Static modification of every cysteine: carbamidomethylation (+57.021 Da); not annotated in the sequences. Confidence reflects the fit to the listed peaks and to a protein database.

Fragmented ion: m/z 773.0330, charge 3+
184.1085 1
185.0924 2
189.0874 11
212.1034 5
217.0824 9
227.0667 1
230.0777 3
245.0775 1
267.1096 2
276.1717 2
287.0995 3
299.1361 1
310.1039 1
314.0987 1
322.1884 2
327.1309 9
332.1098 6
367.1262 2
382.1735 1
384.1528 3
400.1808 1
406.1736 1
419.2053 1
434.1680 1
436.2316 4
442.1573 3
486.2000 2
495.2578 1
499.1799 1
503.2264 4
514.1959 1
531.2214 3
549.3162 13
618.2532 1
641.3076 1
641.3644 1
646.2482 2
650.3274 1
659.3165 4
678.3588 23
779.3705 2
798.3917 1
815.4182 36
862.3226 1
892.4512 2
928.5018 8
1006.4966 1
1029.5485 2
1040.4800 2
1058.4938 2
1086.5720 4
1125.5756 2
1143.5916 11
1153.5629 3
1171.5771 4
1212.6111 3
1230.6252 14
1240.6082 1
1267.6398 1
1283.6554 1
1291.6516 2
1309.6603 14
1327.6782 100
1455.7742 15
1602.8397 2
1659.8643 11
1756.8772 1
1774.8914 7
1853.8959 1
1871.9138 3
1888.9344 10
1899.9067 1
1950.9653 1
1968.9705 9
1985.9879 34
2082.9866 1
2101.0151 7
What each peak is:
322.1884	y2 +FR
436.2316	y3 +N
549.3162	y4 +L
678.3588	y5 +E
815.4182	y6 +H
928.5018	y7 +L
1029.5485	y8 +T
1086.5720	y9 +G
1143.5916	y10 +G
1230.6252	y11 +S
1327.6782	y12 +P
1455.7742	y13 +K
1602.8397	y14 +F
1659.8643	y15 +G
1774.8914	y16 +D
1888.9344	y17 +N
1985.9879	y18 +P
2101.0151	y19 +D
217.0824	b2 +SE
332.1098	b3 +D
862.3226	b8
419.2053	y3-NH3
798.3917	y6-NH3
1125.5756	y10-H2O
1212.6111	y11-H2O
1309.6603	y12-H2O
1756.8772	y16-H2O
1871.9138	y17-NH3
1968.9705	y18-NH3
2082.9866	y19-H2O
314.0987	b3-H2O
189.0874	a2
184.1085	PN-CO internal
185.0924	PS internal
212.1034	PN internal
227.0667	ED-H2O internal
230.0777	ND internal
245.0775	ED internal
267.1096	HE internal
276.1717	FK internal
287.0995	NDG internal
299.1361	PSGG internal
327.1309	DPN internal
384.1528	PNDG internal
400.1808	PSGGT internal
434.1680	NDGF internal
442.1573	DPND internal
531.2214	PNDGF internal
659.3165	PNDGFK internal
Best candidate: SEDPNDGFKPSGGTLHELNFR (confident, 99%)
Modifications: none; Theoretical neutral mass: 2316.0771 Da; Mass error: +0.0 ppm; Matched intensity: 90%; Bond coverage: 18 of 20; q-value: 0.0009; Source protein: Acetyl-CoA carboxylase (ACC1, Q00955); Residues: 461-481; Species: Saccharomyces cerevisiae; Neutral mass: 2316.077 Da; Order not shown by the fragments: S1-E2, F20-R21

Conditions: Sample: Saccharomyces cerevisiae. Experimental condition: material: affinity pull-down eluate. Protease used: trypsin. Which instrument? Orbitrap Fusion Lumos. Peaks come from MaxQuant's processed lists, in which most multiply charged fragments are given as 1+.